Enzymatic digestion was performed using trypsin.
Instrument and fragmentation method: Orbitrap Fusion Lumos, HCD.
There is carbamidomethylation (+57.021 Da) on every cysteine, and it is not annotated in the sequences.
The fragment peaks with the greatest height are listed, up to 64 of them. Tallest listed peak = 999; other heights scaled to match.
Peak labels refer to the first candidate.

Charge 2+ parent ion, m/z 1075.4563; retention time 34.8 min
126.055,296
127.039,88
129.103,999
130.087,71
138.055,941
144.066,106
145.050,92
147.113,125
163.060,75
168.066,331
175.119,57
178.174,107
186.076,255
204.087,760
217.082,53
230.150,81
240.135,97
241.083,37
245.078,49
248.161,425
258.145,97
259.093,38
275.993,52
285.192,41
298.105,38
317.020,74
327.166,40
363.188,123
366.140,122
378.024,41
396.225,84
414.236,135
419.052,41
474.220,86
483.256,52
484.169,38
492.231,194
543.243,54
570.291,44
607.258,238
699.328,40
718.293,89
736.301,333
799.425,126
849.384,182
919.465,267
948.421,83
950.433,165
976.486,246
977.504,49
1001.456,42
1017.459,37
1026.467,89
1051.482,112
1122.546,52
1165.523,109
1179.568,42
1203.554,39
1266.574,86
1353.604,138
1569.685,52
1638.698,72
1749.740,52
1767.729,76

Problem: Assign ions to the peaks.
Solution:
129.103,a(2)
130.087,y(1)-NH3
147.113,y(1)
217.082,SE internal
230.150,y(2)-H2O
240.135,KE-H2O internal
245.078,ED internal
248.161,y(2)
258.145,KE internal
285.192,b(3)
363.188,y(3)
396.225,b(4)-H2O
414.236,b(4)
474.220,y(4)-H2O
483.256,b(5)-H3PO4
492.231,y(4)
570.291,b(6)-H3PO4
607.258,y(5)
699.328,b(7)-H3PO4
718.293,y(6)-H2O
736.301,y(6)
849.384,y(7)
948.421,y(17)-H3PO4²⁺
950.433,y(8)
1001.456,b(10)-H3PO4
1026.467,prec-H3PO4²⁺
1051.482,y(9)
1165.523,y(10)
1203.554,b(12)-H3PO4
1266.574,y(11)
1353.604,y(12)
1569.685,y(14)
1638.698,y(15)-H3PO4
1767.729,y(16)-H3PO4

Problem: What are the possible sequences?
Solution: {"GVKES[+79.9663]SESTNTTIEDEDTK": 0.95, "GVKESS[+79.9663]ESTNTTIEDEDTK": 0.05}

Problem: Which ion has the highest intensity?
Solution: Peak m/z 129.103 -> a(2): the first 2 residues (GV), charge 1+, minus CO.

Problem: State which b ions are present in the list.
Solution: b3 and b4.

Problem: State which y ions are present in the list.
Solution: y1, y2, y3, y4, y5, y6, y7, y8, y9, y10, y11, y12 and y14.

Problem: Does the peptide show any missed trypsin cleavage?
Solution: Count: 1. Location: after K3.